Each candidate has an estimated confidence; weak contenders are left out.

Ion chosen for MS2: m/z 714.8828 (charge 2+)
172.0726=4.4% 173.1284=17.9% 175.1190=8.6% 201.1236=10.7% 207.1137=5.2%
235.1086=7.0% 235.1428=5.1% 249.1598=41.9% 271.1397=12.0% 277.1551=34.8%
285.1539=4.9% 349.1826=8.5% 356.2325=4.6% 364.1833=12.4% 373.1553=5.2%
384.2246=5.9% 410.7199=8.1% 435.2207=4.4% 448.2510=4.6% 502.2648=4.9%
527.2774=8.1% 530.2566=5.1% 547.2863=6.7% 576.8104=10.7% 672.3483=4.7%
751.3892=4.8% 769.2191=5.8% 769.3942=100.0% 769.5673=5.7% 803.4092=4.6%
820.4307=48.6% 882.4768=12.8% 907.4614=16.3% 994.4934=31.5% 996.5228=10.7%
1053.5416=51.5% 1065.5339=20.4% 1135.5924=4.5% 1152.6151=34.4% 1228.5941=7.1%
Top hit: IYVGNLPSHVSSR
Estimated confidence: 0.99
Other possibilities: none in contention
Chemical formula: C63H101N19O19 | Calculated monoisotopic mass: 1427.7521 Da | Precursor error: -0.7 ppm | Explained intensity: 63% | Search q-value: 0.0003
Annotation:
m/z 175.1190: y1
m/z 349.1826: y3
m/z 448.2510: y4
m/z 672.3483: y6
m/z 769.3942: y7
m/z 882.4768: y8
m/z 996.5228: y9
m/z 1053.5416: y10
m/z 527.2774: y10++
m/z 1152.6151: y11
m/z 576.8104: y11++
m/z 277.1551: b2
m/z 547.2863: b5
m/z 751.3892: y7-H2O
m/z 1135.5924: y11-NH3
m/z 530.2566: b5-NH3
m/z 249.1598: a2
m/z 172.0726: internal GN
m/z 271.1397: internal VGN
m/z 285.1539: internal GNL
m/z 384.2246: internal VGNL

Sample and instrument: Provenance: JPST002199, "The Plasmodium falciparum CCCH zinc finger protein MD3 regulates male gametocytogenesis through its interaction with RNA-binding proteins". Conditions of this sample: organism: Plasmodium falciparum. The proteins were cleaved with trypsin. MS/MS fragmentation: HCD.